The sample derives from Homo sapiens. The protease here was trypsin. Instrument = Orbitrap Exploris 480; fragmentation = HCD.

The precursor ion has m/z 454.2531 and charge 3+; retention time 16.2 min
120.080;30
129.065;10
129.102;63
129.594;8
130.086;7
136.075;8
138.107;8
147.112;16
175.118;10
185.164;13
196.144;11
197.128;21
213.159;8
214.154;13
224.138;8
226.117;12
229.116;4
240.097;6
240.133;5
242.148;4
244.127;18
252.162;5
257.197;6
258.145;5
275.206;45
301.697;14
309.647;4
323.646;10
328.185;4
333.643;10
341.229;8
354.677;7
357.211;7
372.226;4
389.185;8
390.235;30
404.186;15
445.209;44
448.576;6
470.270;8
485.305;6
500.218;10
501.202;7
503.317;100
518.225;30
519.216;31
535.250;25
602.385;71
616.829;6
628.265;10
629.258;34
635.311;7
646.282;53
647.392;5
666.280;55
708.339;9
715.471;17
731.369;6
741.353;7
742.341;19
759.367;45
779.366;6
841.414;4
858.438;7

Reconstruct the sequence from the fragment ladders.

The precursor at m/z 454.2531, charge 3+, has a neutral mass of 1359.737 Da.

Reading from the C-terminal end, the y series starts at water plus a proton (19.018):
y1 147.112: +128.094 = K
y2 275.206: +128.094 = K
y3 390.235: +115.029 = D
y4 503.317: +113.082 = L/I
y5 602.385: +99.068 = V
y6 715.471: +113.086 = L/I
Taking the last y ion from MH+ leaves 645.27 = a gap of unknown composition

Start at 1.007 (a proton) and follow the b series from the N-terminus:
b2 258.145: +257.138 = a gap that fits E + K, or R + T (order open)
b3 389.185: +131.040 = M
b4 518.225: +129.040 = E
b5 646.282: +128.057 = Q
b6 759.367: +113.085 = L/I
b7 858.438: +99.071 = V

These steps get as far as [gap 257.138]MEQLVLDKK, leaving the gaps open. L = Leu or Ile.

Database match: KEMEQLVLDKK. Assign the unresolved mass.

- KE: calculated 257.138, observed 257.138
Peptide mass: 1359.743 Da (calculated).

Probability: 99%
Assigned peaks:
y(4) 503.317
y(5) 602.385
y(1)-H2O 129.102
b(5) 646.282
y(2) 275.206
b(6) 759.367
b(5)-NH3 629.258
b(4) 518.225
y(3) 390.235
b(6)-NH3 742.341
internal-DK 244.127
y(6) 715.471
y(1) 147.112
y(5)++ 301.697
internal-QL-CO 214.154
internal-LV-CO 185.164
b(4)-H2O 500.218
b(5)++ 323.646
y(2)-NH3++ 129.594
internal-LV 213.159
b(3) 389.185
y(2)++ 138.107
b(6)-H2O 741.353
b(4)-NH3 501.202
y(1)-NH3 130.086
b(7) 858.438
internal-LDK 357.211
y(2)-H2O 257.197
p-NH3+++ 448.576
y(10)++ 616.829
y(4)-H2O 485.305
a(6) 731.369
b(2)-H2O 240.133
y(4)++ 252.162
b(2) 258.145
b(7)-NH3 841.414
internal-LD 229.116
internal-VLD 328.185
internal-QL 242.148
y(3)-H2O 372.226